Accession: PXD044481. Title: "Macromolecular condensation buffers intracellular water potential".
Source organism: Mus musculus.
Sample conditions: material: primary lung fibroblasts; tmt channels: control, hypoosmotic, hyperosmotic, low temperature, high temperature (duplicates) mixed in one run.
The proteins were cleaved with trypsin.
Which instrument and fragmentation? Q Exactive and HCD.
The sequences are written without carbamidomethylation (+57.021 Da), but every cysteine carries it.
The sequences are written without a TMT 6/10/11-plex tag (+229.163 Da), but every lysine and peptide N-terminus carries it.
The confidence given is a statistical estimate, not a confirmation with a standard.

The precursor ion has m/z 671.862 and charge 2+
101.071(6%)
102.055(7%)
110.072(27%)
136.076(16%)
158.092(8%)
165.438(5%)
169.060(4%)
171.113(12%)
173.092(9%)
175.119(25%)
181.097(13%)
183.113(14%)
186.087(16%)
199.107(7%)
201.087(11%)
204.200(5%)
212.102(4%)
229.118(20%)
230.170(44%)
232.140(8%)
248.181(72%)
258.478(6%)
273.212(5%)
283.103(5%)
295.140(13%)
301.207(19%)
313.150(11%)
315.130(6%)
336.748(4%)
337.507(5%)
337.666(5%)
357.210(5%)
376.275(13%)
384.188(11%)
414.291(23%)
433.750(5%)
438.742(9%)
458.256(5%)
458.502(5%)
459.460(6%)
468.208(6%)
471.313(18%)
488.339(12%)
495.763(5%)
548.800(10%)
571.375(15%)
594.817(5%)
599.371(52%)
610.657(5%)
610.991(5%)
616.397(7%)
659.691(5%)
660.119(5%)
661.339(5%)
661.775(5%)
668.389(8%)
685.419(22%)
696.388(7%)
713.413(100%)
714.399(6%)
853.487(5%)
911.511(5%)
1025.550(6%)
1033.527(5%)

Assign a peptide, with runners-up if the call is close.
ALGQNPTNAEV
Certainty: firm

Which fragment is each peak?
301.207 [b1] | 414.291 [b2] | 471.313 [b3] | 599.371 [b4] | 713.413 [b5] | 911.511 [b7] | 1025.550 [b8] | 229.118 [y2-H2O] | 696.388 [b5-NH3] | 273.212 [a1] | 571.375 [a4] | 685.419 [a5] | 295.140 [internal NPT-H2O] | 313.150 [internal NPT] | 315.130 [internal NAE] | 384.188 [internal PTNA] | 101.071 [imm. Q] | 102.055 [imm. E] | 230.170 [cleaved tag]

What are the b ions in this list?
b1, b2, b3, b4, b5, b7 and b8.

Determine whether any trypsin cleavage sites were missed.
No missed cleavages.